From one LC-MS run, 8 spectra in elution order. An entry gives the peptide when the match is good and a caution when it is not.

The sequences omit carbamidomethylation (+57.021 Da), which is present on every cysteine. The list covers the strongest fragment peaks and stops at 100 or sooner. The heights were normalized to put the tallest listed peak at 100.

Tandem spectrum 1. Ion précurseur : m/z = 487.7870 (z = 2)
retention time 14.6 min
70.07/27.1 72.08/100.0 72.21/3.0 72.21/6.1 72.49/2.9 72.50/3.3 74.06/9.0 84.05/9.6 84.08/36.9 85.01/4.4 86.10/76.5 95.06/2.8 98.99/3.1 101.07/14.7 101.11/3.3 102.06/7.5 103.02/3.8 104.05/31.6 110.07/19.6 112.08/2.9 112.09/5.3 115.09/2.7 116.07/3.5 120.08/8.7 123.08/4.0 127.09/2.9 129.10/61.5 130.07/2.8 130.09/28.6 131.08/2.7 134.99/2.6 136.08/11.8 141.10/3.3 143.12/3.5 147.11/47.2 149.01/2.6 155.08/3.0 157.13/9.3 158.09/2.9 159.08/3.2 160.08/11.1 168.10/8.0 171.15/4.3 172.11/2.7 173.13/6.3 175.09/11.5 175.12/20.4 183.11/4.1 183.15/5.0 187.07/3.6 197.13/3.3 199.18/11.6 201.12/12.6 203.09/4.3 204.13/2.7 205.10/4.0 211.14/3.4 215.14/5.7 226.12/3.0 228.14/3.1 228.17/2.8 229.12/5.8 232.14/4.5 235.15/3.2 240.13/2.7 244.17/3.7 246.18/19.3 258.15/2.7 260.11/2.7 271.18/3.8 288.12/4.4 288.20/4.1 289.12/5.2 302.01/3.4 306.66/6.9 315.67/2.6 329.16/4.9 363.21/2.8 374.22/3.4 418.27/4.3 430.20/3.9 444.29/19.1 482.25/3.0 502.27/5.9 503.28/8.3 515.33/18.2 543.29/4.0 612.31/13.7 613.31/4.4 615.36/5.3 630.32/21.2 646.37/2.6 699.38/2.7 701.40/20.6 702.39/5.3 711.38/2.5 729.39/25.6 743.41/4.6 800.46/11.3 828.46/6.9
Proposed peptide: RGDTLSVVK
Match confidence: strong
Calculated monoisotopic mass: 973.5556 Da
Observed mass: 973.559 Da
Assignments:
| m/z | ion |
|---|---|
| 147.11 | y1 +K |
| 246.18 | y2 +V |
| 329.16 | b3 +RGD |
| 430.20 | b4 +T |
| 543.29 | b5 +L |
| 630.32 | b6 +S |
| 315.67 | b6 2+ |
| 729.39 | b7 +V |
| 828.46 | b8 +V |
| 129.10 | y1-H2O |
| 130.09 | y1-NH3 |
| 228.17 | y2-H2O |
| 612.31 | b6-H2O |
| 306.66 | b6-H2O 2+ |
| 711.38 | b7-H2O |
| 701.40 | a7 |
| 800.46 | a8 |
| 72.08 | imm V |
| 74.06 | imm T |
| 84.08 | imm K-NH3 |
| 86.10 | imm L/I |
| 101.11 | imm K |
| 112.09 | imm R-NH3 |

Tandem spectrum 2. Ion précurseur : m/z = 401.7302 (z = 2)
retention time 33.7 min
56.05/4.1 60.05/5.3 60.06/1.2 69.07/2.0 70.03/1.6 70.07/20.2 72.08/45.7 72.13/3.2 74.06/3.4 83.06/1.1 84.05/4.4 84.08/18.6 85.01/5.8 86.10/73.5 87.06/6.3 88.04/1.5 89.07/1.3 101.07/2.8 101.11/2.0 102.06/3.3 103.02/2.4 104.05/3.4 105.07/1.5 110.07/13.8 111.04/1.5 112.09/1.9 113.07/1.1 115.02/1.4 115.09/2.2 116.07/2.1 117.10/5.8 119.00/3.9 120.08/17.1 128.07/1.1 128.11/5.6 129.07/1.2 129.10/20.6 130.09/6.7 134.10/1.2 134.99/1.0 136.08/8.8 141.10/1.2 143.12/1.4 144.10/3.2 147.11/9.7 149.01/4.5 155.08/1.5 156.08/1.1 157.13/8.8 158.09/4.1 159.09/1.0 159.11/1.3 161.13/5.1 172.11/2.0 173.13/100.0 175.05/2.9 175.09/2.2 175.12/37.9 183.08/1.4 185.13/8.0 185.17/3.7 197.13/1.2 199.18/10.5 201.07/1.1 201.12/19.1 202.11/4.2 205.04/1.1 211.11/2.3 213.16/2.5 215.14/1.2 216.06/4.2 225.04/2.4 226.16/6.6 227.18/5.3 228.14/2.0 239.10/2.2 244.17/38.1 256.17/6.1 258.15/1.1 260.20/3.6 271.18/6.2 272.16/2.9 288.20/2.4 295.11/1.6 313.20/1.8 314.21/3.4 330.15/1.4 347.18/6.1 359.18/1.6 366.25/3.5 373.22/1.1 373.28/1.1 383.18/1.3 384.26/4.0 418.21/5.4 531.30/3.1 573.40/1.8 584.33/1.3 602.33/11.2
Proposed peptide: no reliable match
Observed mass: 801.446 Da

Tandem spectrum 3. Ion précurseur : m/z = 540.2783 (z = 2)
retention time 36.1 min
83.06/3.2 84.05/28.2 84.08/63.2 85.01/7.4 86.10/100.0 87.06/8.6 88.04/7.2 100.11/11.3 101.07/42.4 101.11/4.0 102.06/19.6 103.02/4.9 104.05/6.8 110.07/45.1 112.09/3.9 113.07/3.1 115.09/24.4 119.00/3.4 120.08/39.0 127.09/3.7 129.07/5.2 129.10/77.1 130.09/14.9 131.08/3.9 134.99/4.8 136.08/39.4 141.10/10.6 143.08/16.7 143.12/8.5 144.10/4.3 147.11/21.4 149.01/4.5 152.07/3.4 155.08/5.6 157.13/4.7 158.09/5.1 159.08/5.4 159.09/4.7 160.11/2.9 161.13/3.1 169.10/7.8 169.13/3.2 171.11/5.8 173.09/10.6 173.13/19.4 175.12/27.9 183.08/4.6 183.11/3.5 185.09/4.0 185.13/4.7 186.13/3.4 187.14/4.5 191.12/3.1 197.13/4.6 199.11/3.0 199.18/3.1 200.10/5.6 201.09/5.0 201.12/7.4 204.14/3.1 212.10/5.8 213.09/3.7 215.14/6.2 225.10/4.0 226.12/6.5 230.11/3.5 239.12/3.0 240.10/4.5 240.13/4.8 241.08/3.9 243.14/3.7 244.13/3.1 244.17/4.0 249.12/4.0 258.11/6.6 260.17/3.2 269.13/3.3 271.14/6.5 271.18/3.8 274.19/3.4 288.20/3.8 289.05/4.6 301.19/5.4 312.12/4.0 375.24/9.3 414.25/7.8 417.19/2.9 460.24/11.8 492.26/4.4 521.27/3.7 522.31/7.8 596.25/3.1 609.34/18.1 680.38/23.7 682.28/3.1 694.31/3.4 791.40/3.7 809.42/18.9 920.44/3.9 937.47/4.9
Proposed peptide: AAQEASFSIR
Match confidence: very strong
Calculated monoisotopic mass: 1078.5407 Da
Observed mass: 1078.542 Da
Assignments:
| m/z | ion |
|---|---|
| 175.12 | y1 +R |
| 288.20 | y2 +I |
| 375.24 | y3 +S |
| 522.31 | y4 +F |
| 609.34 | y5 +S |
| 680.38 | y6 +A |
| 809.42 | y7 +E |
| 143.08 | b2 +AA |
| 271.14 | b3 +Q |
| 158.09 | y1-NH3 |
| 271.18 | y2-NH3 |
| 791.40 | y7-H2O |
| 460.24 | y8-H2O 2+ |
| 115.09 | a2 |
| 84.05 | imm E-H2O |
| 86.10 | imm L/I |
| 101.07 | imm Q |
| 102.06 | imm E |
| 112.09 | imm R-NH3 |
| 120.08 | imm F |

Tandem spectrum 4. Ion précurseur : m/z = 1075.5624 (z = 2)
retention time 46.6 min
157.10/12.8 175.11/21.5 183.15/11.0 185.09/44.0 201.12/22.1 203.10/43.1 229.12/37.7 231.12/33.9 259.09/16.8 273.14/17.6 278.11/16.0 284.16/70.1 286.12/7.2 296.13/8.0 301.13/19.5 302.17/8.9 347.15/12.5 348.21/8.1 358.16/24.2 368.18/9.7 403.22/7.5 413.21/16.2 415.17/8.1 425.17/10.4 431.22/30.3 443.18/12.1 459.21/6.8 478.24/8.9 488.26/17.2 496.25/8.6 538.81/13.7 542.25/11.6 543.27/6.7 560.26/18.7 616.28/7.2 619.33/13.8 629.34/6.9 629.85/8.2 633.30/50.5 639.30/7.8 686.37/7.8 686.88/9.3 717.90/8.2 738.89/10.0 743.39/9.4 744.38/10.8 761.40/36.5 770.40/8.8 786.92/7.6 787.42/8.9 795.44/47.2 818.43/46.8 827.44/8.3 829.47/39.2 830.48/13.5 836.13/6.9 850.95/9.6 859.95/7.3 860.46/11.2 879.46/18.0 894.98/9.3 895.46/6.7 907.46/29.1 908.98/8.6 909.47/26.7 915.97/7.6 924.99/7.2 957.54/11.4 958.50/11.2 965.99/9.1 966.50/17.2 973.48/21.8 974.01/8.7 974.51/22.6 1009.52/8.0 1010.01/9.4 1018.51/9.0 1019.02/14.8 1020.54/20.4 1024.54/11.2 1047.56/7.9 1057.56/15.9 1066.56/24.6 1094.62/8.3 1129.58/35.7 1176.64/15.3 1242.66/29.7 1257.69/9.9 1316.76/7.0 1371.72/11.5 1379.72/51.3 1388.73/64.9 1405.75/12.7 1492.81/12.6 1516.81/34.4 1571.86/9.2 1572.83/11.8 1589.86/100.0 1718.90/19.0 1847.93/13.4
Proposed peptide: unassigned
Observed mass: 2149.110 Da
Part of the spectrum fits: TTVEEPIHIRPDKHYNSI, 2+, precursor 1075.06. Ions: b2 203.10, b4 431.22, b5 560.26, y5 633.30, y6 761.40, b7 770.40, y8 973.48, b9 1020.54, y9 1129.58, b10 1176.64, y10 1242.66, y11 1379.72, b13 1516.81, y13 1589.86, y14 1718.90, y15 1847.93

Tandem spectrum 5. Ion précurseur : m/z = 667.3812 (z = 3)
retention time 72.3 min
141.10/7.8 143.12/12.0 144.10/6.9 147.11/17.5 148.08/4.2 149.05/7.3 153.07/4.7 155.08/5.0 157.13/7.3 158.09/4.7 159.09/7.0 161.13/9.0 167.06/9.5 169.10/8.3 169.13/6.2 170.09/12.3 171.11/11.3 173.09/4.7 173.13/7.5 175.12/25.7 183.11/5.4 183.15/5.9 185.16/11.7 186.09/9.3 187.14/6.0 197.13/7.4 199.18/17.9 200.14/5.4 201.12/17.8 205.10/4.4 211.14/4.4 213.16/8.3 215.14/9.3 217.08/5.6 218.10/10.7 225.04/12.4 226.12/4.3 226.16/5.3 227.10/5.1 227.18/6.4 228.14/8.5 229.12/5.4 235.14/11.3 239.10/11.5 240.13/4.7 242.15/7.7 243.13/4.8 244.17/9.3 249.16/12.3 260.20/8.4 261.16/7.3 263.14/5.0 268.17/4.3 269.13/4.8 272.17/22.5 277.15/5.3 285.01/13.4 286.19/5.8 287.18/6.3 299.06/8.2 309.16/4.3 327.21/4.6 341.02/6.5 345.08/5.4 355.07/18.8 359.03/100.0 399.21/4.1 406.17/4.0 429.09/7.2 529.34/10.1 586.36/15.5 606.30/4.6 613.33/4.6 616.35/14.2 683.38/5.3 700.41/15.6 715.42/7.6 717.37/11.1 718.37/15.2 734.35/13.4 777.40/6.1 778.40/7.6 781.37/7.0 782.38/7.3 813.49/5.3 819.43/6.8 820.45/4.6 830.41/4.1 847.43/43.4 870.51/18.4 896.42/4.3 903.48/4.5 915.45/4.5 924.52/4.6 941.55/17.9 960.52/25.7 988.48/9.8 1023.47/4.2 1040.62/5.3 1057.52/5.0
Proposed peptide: no reliable match
Observed mass: 1999.122 Da

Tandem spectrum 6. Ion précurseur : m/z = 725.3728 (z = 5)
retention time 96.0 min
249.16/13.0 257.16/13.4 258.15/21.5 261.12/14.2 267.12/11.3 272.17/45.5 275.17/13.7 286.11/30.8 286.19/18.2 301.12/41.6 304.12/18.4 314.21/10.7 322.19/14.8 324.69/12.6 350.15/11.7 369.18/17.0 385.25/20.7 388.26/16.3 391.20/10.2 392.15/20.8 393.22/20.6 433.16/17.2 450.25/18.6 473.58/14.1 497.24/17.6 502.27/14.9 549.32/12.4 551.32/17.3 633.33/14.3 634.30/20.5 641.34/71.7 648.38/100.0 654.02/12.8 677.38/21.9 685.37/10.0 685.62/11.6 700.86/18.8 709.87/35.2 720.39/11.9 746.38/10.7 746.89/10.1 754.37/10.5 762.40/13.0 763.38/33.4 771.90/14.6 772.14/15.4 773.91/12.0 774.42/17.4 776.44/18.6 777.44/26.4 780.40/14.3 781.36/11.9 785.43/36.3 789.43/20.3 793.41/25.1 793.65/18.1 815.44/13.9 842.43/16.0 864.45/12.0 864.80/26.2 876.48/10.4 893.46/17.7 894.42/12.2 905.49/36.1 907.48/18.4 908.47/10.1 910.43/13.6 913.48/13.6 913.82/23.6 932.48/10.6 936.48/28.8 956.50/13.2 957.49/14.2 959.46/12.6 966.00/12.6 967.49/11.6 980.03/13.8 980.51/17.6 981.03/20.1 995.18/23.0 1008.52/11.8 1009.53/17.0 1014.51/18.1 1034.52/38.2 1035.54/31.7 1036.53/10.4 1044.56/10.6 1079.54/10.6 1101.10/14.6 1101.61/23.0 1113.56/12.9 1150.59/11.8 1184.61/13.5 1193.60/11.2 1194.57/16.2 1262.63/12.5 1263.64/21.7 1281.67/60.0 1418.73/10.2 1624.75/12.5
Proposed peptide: unknown
Observed mass: 3621.828 Da

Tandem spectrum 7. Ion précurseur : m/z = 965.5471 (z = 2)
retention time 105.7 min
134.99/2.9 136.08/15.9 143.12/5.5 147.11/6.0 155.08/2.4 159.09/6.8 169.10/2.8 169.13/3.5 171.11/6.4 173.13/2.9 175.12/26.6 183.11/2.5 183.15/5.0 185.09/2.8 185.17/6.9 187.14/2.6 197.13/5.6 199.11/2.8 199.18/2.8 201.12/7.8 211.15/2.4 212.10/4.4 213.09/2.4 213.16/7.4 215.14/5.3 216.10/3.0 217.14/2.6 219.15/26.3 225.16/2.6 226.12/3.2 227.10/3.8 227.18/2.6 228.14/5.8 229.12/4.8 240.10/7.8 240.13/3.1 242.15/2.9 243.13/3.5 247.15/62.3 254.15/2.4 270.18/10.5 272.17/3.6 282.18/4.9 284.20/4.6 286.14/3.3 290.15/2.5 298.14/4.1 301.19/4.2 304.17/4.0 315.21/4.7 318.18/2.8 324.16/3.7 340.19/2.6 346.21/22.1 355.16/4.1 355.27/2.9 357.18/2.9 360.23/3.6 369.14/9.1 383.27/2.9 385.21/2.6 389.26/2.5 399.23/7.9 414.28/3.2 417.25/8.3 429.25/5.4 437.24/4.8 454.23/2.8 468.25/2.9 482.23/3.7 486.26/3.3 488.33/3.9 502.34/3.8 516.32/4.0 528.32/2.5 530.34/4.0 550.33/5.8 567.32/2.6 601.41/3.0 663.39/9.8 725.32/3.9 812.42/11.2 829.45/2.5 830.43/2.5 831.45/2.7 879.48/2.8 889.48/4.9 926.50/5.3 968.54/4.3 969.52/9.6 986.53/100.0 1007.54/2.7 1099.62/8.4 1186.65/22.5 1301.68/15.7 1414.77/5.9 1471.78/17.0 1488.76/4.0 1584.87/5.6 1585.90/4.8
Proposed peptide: VFVLGLDSIPPELLFDR
Match confidence: very strong
Calculated monoisotopic mass: 1929.0612 Da
Observed mass: 1929.080 Da
Assignments:
| m/z | ion |
|---|---|
| 175.12 | y1 +R |
| 290.15 | y2 +D |
| 663.39 | y5 +LLF |
| 889.48 | y7 +PE |
| 986.53 | y8 +P |
| 1099.62 | y9 +I |
| 1186.65 | y10 +S |
| 1301.68 | y11 +D |
| 1414.77 | y12 +L |
| 1471.78 | y13 +G |
| 1584.87 | y14 +L |
| 247.15 | b2 +VF |
| 346.21 | b3 +V |
| 516.32 | b5 +LG |
| 219.15 | a2 |
| 488.33 | a5 |
| 143.12 | int LG-CO |
| 171.11 | int LG |
| 173.13 | int SI-CO |
| 183.11 | int SI-H2O |
| 183.15 | int IP-CO |
| 185.17 | int VL-CO |
| 199.11 | int PE-CO |
| 199.18 | int LL-CO |
| 201.12 | int SI |
| 211.15 | int IP |
| 213.16 | int VL |
| 215.14 | int EL-CO |
| 227.10 | int PE |
| 227.18 | int LL |
| 229.12 | int LD |
| 243.13 | int EL |
| 270.18 | int VLG |
| 284.20 | int LGL |
| 286.14 | int GLD |
| 324.16 | int PPE |
| 340.19 | int PEL |
| 360.23 | int FVL |
| 383.27 | int VLGL |
| 399.23 | int LGLD |
| 417.25 | int FVLG |
| 550.33 | int PPELL |

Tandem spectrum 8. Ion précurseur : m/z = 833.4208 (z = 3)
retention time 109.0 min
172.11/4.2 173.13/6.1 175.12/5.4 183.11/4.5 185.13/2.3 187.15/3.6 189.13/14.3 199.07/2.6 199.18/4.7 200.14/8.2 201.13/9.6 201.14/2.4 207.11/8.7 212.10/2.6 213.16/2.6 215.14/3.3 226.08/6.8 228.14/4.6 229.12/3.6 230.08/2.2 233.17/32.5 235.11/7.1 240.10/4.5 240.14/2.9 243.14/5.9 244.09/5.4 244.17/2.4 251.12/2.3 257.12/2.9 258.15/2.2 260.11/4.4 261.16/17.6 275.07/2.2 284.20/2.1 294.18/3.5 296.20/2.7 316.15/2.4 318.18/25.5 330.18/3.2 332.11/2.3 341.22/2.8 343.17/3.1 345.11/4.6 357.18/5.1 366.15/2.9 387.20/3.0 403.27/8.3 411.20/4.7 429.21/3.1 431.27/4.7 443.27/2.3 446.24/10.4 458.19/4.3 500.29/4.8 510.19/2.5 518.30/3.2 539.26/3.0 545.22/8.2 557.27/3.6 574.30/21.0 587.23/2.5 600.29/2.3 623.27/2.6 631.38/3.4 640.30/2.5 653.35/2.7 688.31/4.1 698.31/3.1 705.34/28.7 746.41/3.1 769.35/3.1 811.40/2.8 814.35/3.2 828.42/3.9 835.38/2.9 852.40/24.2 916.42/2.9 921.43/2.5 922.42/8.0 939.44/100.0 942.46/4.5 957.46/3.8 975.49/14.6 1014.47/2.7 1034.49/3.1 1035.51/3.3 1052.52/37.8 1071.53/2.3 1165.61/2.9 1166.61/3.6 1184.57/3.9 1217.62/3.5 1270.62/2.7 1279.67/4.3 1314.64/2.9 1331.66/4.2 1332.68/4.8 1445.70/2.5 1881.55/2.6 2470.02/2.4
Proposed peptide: FIGISLDNDLENLISFM[+15.9949]QQER
Match confidence: strong
Calculated monoisotopic mass: 2497.2159 Da
Observed mass: 2497.241 Da
Assignments:
| m/z | ion |
|---|---|
| 175.12 | y1 +R |
| 1034.49 | y17 2+ |
| 261.16 | b2 +FI |
| 318.18 | b3 +G |
| 431.27 | b4 +I |
| 518.30 | b5 +S |
| 631.38 | b6 +L |
| 746.41 | b7 +D |
| 975.49 | b9 +ND |
| 1217.62 | b11 +LE |
| 1331.66 | b12 +N |
| 811.40 | y13-NH3 2+ |
| 500.29 | b5-H2O |
| 957.46 | b9-H2O |
| 1071.53 | b10-NH3 |
| 1314.64 | b12-NH3 |
| 233.17 | a2 |
| 403.27 | a4 |
| 240.14 | int GIS-H2O |
| 258.15 | int GIS |
| 284.20 | int IGI |
| 316.15 | int SLD |
| 341.22 | int NLI |
| 345.11 | int DND |
| 357.18 | int LEN |
| 458.19 | int LDND |

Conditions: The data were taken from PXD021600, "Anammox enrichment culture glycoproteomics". Species listed for the study: Candidatus Kuenenia stuttgartensis and Candidatus Brocadia sapporoensis. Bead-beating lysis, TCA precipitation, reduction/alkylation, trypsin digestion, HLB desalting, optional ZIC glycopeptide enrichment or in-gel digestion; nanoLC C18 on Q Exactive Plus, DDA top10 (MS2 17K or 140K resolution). Experimental condition: material: enrichment culture biomass. Cleavage enzyme: trypsin. The data were collected using HCD fragmentation.